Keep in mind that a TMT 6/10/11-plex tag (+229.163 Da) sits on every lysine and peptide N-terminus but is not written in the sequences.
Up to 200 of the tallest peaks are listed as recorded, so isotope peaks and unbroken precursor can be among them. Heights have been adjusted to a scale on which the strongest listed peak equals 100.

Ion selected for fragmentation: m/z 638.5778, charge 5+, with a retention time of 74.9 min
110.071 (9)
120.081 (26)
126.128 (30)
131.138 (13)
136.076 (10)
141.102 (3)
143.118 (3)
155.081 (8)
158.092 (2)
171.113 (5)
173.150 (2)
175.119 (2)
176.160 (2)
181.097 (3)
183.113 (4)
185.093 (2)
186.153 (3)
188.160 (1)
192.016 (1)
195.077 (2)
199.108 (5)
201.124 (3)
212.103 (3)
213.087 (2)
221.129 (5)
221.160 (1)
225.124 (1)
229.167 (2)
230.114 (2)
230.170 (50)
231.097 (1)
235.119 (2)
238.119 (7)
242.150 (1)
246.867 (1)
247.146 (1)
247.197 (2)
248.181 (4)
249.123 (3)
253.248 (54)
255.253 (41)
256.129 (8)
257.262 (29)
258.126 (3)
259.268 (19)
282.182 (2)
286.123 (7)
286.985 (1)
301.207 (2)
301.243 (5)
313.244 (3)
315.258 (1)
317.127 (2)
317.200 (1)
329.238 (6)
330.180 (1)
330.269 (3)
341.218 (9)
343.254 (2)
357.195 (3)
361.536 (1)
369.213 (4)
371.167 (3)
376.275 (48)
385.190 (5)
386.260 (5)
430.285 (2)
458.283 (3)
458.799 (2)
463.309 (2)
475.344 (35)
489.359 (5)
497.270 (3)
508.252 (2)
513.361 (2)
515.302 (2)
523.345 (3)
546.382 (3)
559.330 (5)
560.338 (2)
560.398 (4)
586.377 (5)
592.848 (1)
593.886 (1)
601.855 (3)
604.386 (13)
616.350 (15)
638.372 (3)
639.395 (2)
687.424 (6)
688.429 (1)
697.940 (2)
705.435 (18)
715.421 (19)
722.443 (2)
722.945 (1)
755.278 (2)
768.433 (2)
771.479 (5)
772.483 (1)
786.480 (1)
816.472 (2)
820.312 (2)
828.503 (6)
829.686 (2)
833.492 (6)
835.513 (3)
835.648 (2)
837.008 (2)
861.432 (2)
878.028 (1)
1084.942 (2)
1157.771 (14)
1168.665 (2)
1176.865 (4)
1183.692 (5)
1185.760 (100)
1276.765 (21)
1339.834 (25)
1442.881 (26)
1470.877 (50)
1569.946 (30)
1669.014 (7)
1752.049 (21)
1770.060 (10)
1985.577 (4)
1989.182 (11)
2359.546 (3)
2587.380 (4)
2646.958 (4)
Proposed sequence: VETGVIKPGMVVTFAPTGLQTEVK (0.99)
Modified residues: only the fixed ones; Formula: C137[13C]12H249N30[15N]3O40S; Theoretical neutral mass: 3187.8499 Da; Precursor error: +0.9 ppm; Explained intensity: 65%; Bonds covered: 17 of 23; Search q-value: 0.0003; Order not shown by the fragments: P8-G9, F14-L19
Annotation:
y_1	376.275
y_2	475.344
y_3	604.386
y_4	705.435
y_5	833.492
b_1	329.238
b_2	458.283
b_3	559.330
b_4	616.350
b_5	715.421
b_6	828.503
b_7	1185.760
b_9	1339.834
b_10	1470.877
b_11	1569.946
b_12	1669.014
b_13	1770.060
y_3-18	586.377
y_4-18	687.424
y_5-17	816.472
y_9-18	1183.692
b_13-18	1752.049
a_1	301.243
a_2	430.285
a_7	1157.771
a_10	1442.881
internal-GL-28	143.118
internal-PG	155.081
internal-GL	171.113
internal-PT-18	181.097
internal-VT-18	183.113
internal-PT	199.108
internal-VT	201.124
internal-QT-18	212.103
internal-ET-18	213.087
internal-TF-28	221.129
internal-QT	230.114
internal-ET	231.097
internal-PTG-18	238.119
internal-LQ	242.150
internal-TF	249.123
internal-PTG	256.129
internal-PGM	286.123
internal-PTGL	369.213
internal-PGMV	385.190
internal-PTGLQ	497.270
immonium F	120.081
cleaved tag	230.170
reporter ion	126.128
reporter ion	131.138
b_3 isotope	560.338
y_4-18 isotope	688.429

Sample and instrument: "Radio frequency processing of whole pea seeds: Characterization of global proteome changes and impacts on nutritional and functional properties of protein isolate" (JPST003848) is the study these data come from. Organism of origin: Lathyrus oleraceus subsp. oleraceus. Sample details: material: seed protein isolate. Protease: trypsin. Note that the instrument was Q Exactive.